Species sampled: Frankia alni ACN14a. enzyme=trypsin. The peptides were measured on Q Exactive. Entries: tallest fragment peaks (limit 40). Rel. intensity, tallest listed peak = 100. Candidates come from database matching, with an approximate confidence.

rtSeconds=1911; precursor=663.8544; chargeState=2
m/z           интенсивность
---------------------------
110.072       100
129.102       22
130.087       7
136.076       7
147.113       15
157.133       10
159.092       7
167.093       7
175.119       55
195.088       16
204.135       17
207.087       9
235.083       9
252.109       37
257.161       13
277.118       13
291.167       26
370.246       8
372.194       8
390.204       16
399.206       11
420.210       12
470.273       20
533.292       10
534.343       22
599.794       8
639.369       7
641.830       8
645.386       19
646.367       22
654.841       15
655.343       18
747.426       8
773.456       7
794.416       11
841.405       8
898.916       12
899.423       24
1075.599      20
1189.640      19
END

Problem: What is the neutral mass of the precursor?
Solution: Evaluating 2 × (m/z − 1.00728) gives 1325.694 Da.

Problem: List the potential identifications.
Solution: HNGGTLTLLESGK
Estimated probability: 99%

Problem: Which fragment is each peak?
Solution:
* 110.072 = imm. H
* 129.102 = y(1)-H2O+
* 130.087 = y(1)-NH3+
* 147.113 = y(1)+
* 204.135 = y(2)+
* 235.083 = b(2)-NH3+
* 252.109 = b(2)+
* 291.167 = y(3)+
* 420.210 = y(4)+
* 533.292 = y(5)+
* 655.343 = p-NH3++
* 747.426 = y(7)+
* 794.416 = b(8)+
* 1075.599 = y(11)+
* 1189.640 = y(12)+

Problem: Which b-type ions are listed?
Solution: b2 and b8.

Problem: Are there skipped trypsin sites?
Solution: No missed sites.

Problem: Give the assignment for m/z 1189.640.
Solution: That's y(12)+ at m/z 1189.640, in other words the last 12 residues (NGGTLTLLESGK), charge 1+.